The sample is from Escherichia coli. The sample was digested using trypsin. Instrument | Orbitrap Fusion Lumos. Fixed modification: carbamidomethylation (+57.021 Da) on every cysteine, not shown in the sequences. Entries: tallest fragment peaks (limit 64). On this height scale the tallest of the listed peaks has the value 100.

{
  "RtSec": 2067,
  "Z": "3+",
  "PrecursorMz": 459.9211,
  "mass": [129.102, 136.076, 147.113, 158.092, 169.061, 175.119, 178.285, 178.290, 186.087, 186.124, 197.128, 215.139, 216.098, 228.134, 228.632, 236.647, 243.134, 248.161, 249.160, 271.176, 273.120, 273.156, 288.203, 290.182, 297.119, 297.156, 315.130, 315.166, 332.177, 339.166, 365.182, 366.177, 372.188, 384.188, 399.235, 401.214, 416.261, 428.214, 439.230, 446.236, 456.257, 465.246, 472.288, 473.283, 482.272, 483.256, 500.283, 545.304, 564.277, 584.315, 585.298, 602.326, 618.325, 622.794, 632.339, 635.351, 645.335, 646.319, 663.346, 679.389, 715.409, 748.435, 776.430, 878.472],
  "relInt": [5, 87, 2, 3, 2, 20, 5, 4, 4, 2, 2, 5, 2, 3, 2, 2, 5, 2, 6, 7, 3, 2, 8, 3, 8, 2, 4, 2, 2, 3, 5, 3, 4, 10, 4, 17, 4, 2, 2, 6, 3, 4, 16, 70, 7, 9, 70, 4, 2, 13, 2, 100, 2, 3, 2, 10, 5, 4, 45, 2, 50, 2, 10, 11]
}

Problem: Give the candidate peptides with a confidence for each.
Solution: KGSQVYIEGQLR, firm, 99%

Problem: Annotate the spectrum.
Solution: 602.33: y5; 136.08: imm Y; 473.28: y4; 500.28: b5; 715.41: y6; 663.35: b6; 175.12: y1; 401.21: b4; 472.29: a5; 584.32: y5-H2O; 878.47: y7; 635.35: a6; 776.43: b7; 384.19: b4-NH3; 483.26: b5-NH3; 297.12: int. EGQ-H2O; 288.20: y2; 482.27: b5-H2O; 271.18: y2-NH3; 645.34: b6-H2O; 215.14: int. IE-CO; 243.13: int. IE; 646.32: b6-NH3; 186.09: int. GQ; 372.19: int. GSQV; 416.26: y3; 399.24: y3-NH3; 315.13: int. EGQ; 228.13: int. QV; 273.12: int. GSQ; 158.09: y1-NH3; 456.26: y4-NH3; 585.30: y5-NH3; 315.17: int. SQV; 748.44: a7; 297.16: int. SQV-H2O; 332.18: b6^2; 428.21: int. IEGQ; 186.12: b2; 216.10: int. SQ; 273.16: b3; 228.63: y4-NH3^2

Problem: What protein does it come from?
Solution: Single-stranded DNA-binding protein (ssb, P0AGE2), residues 74 to 85.